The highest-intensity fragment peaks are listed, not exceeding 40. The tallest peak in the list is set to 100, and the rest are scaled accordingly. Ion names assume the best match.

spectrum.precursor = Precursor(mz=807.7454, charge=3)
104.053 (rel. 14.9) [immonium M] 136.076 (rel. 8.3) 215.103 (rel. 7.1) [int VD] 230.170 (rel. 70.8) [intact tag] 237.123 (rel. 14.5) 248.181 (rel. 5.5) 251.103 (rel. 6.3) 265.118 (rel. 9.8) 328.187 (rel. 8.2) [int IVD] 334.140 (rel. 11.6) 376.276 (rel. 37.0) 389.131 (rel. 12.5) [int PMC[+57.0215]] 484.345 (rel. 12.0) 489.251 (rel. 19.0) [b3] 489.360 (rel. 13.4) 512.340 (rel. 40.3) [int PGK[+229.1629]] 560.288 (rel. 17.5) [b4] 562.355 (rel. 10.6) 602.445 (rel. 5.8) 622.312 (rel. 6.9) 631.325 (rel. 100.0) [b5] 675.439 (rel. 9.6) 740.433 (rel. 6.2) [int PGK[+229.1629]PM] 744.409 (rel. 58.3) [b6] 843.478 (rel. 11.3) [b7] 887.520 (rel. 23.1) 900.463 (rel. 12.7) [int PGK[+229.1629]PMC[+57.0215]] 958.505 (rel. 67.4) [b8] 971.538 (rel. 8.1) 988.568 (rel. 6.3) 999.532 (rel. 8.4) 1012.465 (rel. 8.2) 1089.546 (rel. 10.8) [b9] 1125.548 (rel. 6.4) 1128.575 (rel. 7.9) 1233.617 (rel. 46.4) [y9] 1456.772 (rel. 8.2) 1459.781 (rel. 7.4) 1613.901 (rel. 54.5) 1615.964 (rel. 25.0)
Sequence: [+229.1629]-SGDAAIVDMVPGK[+229.1629]PMC[+57.0215]VES
Confidence: 0.90
Formula: C97[13C]8H175N23[15N]2O33S3
Theoretical neutral mass: 2420.2155 Da
Error: -0.5 ppm
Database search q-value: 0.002
Peptide ends: one end was not made by the enzyme
Residues the ladder does not order: S1-D3, P11-S19

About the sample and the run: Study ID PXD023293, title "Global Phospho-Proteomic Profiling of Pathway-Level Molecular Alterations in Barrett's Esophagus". Derived from Homo sapiens. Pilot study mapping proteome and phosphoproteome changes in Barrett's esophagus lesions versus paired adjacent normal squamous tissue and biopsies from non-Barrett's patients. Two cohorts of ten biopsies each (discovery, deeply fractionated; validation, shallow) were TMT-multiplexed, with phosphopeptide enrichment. Recorded for this sample: material: esophageal biopsy; multiplexed: Barrett's esophagus, paired adjacent normal and non-Barrett's control biopsies. Enzyme: trypsin. The peptides were measured on Q Exactive HF-X. Multiply charged fragments may be listed at their singly charged m/z, since the data were charge-deconvoluted.